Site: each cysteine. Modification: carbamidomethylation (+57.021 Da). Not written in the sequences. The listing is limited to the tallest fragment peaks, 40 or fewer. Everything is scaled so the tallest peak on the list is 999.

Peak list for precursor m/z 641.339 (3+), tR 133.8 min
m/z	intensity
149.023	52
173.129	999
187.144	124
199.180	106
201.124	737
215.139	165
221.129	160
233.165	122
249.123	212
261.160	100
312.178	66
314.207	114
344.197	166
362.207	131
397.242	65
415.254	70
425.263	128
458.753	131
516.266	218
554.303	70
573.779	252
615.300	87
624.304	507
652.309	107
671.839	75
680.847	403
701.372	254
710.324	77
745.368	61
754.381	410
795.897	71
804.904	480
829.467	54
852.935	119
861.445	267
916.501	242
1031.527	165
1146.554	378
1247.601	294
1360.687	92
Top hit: SLLTFLTN[+0.9840]DSKFELHR [99%]
Chemical formula: C87H136N22O27 | Theoretical neutral mass: 1920.9945 Da | Bond coverage: 13 of 15 | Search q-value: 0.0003 | Neutral mass: 1920.995 Da
Peak annotations: a2 (173.13) | LT-CO internal (187.14) | b2 (201.12) | LT internal (215.14) | TF-CO internal (221.13) | FL-CO internal (233.17) | TF internal (249.12) | FL internal (261.16) | y2 (312.18) | b3 (314.21) | LTF-H2O internal (344.20) | LTF internal (362.21) | b4-H2O (397.24) | b4 (415.25) | y3 (425.26) | y7++ (458.75) | y8++ (516.27) | y4 (554.30) | y9++ (573.78) | y10-H2O++ (615.30) | y10++ (624.30) | y11-H2O++ (671.84) | y11++ (680.85) | y5 (701.37) | y12-H2O++ (745.37) | y12++ (754.38) | y13-H2O++ (795.90) | y13++ (804.90) | y6 (829.47) | y14-NH3++ (852.94) | y14++ (861.45) | y7 (916.50) | y8 (1031.53) | y9 (1146.55) | y10 (1247.60) | y11 (1360.69)

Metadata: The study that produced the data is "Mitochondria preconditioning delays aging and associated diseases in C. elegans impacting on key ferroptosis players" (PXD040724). Source species: Caenorhabditis elegans. Sample details: material: whole worms; extract: tryptic digest of worm lysate. Proteins were proteolysed with trypsin. Measured on Q Exactive.